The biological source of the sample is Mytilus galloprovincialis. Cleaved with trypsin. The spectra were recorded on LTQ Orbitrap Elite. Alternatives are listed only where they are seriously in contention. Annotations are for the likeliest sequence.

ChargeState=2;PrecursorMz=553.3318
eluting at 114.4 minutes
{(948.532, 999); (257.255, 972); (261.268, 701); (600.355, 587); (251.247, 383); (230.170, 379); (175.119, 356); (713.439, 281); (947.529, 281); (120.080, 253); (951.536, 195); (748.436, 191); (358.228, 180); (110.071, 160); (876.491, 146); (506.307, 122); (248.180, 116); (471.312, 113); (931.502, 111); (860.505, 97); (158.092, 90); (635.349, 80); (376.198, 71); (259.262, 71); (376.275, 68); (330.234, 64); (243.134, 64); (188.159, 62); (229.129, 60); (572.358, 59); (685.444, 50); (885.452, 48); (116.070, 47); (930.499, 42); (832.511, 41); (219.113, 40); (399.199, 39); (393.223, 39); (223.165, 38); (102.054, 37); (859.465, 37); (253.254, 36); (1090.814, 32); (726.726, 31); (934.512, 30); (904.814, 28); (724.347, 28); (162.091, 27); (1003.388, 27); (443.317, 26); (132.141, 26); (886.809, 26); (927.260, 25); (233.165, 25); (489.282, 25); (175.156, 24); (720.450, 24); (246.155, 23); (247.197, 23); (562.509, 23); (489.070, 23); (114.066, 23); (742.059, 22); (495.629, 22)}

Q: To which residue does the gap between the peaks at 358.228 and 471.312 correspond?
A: Measured gap 113.084 versus residue mass 113.084: a match to leucine or isoleucine (L/I).

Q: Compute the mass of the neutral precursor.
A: Neutral mass = 2 × (m/z − 1.00728) = 1104.649 Da.

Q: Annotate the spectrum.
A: 175.119 y1 | 246.155 y2 | 393.223 y3 | 506.307 y4 | 635.349 y5 | 748.436 y6 | 358.228 b1 | 471.312 b2 | 600.355 b3 | 713.439 b4 | 860.505 b5 | 158.092 y1-NH3 | 229.129 y2-NH3 | 376.198 y3-NH3 | 489.282 y4-NH3 | 330.234 a1 | 443.317 a2 | 572.358 a3 | 685.444 a4 | 832.511 a5 | 102.054 imm(E) | 120.080 imm(F) | 230.170 whole tag

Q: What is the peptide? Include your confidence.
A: (tmt)-QIEIFAR
Match confidence: 99%
Lower-ranked matches: -

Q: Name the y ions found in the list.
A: y1, y2, y3, y4, y5 and y6.

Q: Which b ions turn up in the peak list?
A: b1, b2, b3, b4 and b5.

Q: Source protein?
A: Uncharacterized protein (MGAL_10B033289, A0A8B6F575), residues 12 to 18.